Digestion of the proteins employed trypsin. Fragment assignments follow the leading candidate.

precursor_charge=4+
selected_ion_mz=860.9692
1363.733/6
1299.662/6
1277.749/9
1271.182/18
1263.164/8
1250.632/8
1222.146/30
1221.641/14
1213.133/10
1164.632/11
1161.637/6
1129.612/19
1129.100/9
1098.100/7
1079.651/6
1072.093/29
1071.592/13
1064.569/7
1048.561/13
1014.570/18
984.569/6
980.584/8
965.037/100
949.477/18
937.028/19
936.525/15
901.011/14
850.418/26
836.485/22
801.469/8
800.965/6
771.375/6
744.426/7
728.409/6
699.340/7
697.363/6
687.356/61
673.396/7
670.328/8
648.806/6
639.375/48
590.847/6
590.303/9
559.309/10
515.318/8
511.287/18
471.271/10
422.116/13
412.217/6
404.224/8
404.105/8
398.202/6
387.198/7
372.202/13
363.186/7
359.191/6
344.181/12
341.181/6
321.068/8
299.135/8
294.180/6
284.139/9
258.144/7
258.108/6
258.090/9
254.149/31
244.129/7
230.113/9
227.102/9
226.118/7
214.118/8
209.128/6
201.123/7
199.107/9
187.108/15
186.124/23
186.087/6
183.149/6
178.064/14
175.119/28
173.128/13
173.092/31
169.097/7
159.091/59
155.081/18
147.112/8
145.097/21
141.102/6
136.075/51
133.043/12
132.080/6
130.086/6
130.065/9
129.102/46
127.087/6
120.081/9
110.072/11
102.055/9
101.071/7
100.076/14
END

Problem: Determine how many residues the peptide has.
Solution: Peptide length = 32 residues.

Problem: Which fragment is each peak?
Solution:
- y1 +R, 175.119
- y3 +TQ, 404.224
- y4 +W, 590.303
- y5 +P, 687.356
- y5^2, 344.181
- y6 +Y, 850.418
- y7 +V, 949.477
- y8 +V, 1048.561
- y9 +L, 1161.637
- y12^2 +GRL, 744.426
- y13^2 +L, 800.965
- y14^2 +A, 836.485
- y15^2 +E, 901.011
- y16^2 +A, 936.525
- y17^2 +G, 965.037
- y18^2 +V, 1014.570
- y19^2 +N, 1071.592
- y20^2 +D, 1129.100
- y21^2 +A, 1164.632
- y22^2 +N, 1221.641
- y23^2 +V, 1271.182
- y25^2 +GK, 1363.733
- b2 +AT, 173.092
- b4 +VS, 359.191
- b13, 1299.662
- y3-NH3, 387.198
- y5-NH3, 670.328
- y22-NH3^2, 1213.133
- b2-H2O, 155.081
- b3-H2O, 254.149
- b4-H2O, 341.181
- b5-H2O, 398.202
- b6-H2O, 511.287
- b7-H2O, 697.363
- a2, 145.097
- int VS-H2O, 169.097
- int TV-CO, 173.128
- int NA, 186.087
- int GK, 186.124
- int VS, 187.108
- int TV, 201.123
- int VN, 214.118
- int VSG-H2O, 226.118
- int TQ, 230.113
- int VSG, 244.129
- int GAE, 258.108
- int SGL, 258.144
- int PW, 284.139
- int WGK, 372.202
- int WGKV, 471.271
- Q immonium, 101.071
- E immonium, 102.055
- Y immonium, 136.075
- W immonium, 159.091
- y13^2 M+1, 801.469
- y16^2 M+1, 937.028
- y19^2 M+1, 1072.093
- y20^2 M+1, 1129.612
- y22^2 M+1, 1222.146

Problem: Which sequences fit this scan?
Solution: ATVSGLWGKVNADNVGAEALGRLLVVYPWTQR (prob. 0.99)

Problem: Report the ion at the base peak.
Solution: m/z 965.037 represents y17^2, namely the last 17 residues (GAEALGRLLVVYPWTQR), charge 2+.

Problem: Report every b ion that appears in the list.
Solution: b2, b4 and b13.

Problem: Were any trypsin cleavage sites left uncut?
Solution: 2 left uncut: after K9 and R22.

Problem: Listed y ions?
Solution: y1, y3, y4, y5, y6, y7, y8, y9, y12, y13, y14, y15, y16, y17, y18, y19, y20, y21, y22, y23 and y25.